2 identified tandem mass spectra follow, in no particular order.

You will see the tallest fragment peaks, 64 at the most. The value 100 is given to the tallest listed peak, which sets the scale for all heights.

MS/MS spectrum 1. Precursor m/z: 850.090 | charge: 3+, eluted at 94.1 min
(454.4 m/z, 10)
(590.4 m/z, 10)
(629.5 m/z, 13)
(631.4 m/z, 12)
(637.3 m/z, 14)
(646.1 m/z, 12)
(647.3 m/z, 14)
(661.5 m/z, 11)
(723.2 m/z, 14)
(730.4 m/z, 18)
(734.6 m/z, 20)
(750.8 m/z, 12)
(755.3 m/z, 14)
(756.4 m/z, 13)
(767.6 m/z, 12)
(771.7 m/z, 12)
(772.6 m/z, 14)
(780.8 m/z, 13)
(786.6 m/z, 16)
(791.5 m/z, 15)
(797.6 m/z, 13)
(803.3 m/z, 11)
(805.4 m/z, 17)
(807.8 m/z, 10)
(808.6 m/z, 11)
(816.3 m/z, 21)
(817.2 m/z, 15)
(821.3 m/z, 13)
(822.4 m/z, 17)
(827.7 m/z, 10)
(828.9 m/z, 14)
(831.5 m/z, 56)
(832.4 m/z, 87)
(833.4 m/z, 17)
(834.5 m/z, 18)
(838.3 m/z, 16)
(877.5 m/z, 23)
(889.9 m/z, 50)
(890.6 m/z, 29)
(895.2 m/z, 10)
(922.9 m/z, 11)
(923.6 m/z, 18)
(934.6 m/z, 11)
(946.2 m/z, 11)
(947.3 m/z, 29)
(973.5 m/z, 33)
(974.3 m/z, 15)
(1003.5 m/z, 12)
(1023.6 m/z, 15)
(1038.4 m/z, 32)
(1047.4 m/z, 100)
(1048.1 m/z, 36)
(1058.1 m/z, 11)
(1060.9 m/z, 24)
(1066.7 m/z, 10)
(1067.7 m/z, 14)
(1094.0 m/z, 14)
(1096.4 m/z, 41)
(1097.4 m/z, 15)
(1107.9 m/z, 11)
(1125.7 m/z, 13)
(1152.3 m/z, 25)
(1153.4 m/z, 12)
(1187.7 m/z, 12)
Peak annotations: 590.4 is y6 | 647.3 is y7 +G | 877.5 is y9 +ET | 934.6 is y10 +G | 1038.4 is y21(2+) | 1125.7 is b12 | 734.6 is b16(2+) | 807.8 is b17(2+) +F | 1023.6 is b22(2+) | 1152.3 is b25(2+) +EGA | 1187.7 is b26(2+) +A
First choice: SAGEAGIQNVVVITAGFGETGSEGAAR
Match probability: 0.90

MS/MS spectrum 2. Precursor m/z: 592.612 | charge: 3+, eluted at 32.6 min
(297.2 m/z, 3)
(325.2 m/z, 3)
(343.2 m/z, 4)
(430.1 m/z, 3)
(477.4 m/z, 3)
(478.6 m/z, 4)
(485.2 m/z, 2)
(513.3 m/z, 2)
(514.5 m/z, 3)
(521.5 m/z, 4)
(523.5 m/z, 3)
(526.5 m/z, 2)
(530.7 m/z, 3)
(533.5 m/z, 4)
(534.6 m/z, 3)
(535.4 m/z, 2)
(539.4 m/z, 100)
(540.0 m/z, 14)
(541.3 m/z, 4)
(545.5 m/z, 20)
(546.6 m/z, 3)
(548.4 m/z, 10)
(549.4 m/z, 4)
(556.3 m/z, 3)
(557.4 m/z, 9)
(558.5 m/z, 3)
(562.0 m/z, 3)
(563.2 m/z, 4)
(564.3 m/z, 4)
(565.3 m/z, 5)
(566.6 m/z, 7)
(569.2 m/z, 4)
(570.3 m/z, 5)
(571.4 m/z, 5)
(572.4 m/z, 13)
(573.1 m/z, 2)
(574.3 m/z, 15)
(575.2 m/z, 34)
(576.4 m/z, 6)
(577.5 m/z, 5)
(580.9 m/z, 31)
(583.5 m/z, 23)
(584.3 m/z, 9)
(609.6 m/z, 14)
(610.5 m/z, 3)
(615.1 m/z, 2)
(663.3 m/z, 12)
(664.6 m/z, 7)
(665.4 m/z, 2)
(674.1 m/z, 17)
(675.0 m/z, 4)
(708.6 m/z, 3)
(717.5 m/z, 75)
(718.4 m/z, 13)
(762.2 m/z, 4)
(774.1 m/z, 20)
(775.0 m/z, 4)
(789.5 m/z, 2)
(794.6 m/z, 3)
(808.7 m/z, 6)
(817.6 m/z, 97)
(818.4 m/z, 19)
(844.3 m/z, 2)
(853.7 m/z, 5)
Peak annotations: 548.4 is y5 | 663.3 is y6 +D | 580.9 is y10(2+) | 609.6 is y11(2+) +G | 674.1 is y12(2+) +E | 717.5 is y13(2+) +S | 774.1 is y14(2+) +L | 817.6 is y15(2+) +S | 545.5 is y15(3+) | 343.2 is b4 | 557.4 is b11(2+) | 549.4 is y5 13C
First choice: AASLSEGNHFVDGDQTK
Match probability: 0.99

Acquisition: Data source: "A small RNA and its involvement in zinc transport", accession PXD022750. Species sampled: Haloferax volcanii. Cells lysed by sonication; cytosolic and membrane fractions separated by ultracentrifugation; 20 µg protein by 1D SDS-PAGE, 10 gel slices, in-gel trypsin digestion; C18 nano-LC (EASY-nLC II), 86 min gradient, LTQ Orbitrap Velos Pro, label-free. Conditions of this sample: strain: H66; genotype: wild type; material: cells; extract: cytosolic fraction; medium: Hv-Ca medium with uracil; time: exponential phase (OD650 0.6-0.74). enzyme=trypsin. Data were collected with CID fragmentation on LTQ Orbitrap Velos. Fragments were measured at unit resolution, so match them within 0.5 m/z.